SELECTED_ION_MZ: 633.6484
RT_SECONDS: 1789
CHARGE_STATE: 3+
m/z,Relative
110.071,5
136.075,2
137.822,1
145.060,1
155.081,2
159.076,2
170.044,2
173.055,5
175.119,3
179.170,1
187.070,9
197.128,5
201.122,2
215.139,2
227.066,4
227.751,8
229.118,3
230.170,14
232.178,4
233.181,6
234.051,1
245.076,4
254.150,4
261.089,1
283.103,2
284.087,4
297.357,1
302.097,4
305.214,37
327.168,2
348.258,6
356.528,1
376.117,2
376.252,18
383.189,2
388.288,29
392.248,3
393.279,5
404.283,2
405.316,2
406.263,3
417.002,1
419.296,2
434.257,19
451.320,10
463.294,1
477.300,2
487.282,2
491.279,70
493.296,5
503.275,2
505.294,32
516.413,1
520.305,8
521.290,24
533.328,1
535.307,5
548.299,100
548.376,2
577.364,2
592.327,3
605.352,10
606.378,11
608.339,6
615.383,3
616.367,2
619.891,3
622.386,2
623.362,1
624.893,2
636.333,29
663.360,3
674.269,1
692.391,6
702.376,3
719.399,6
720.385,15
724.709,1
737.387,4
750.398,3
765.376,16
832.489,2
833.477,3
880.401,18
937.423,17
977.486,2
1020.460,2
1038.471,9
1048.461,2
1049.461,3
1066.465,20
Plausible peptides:
1. [+304.2071]-EAMEDGEIDGN[-17.0265]K[+304.2071] (70%)
2. another sequence or form (30%)
Marked peaks:
m/z 451.320: y1
m/z 605.352: y3
m/z 720.385: y4
m/z 434.257: b1
m/z 505.294: b2
m/z 636.333: b3
m/z 765.376: b4
m/z 880.401: b5
m/z 937.423: b6
m/z 1066.465: b7
m/z 702.376: y4-H2O
m/z 487.282: b2-H2O
m/z 1048.461: b7-H2O
m/z 406.263: a1
m/z 477.300: a2
m/z 608.339: a3
m/z 1038.471: a7
m/z 284.087: internal EDG-H2O
m/z 302.097: internal EDG
m/z 376.117: internal MED
m/z 305.214: tag ion
m/z 1049.461: b7-H2O iso1

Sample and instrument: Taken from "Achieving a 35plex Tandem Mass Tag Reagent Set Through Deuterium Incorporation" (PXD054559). The sample was taken from Homo sapiens. The sample: material: cells. The peptides result from digestion with trypsin. The experiment used HCD for fragmentation.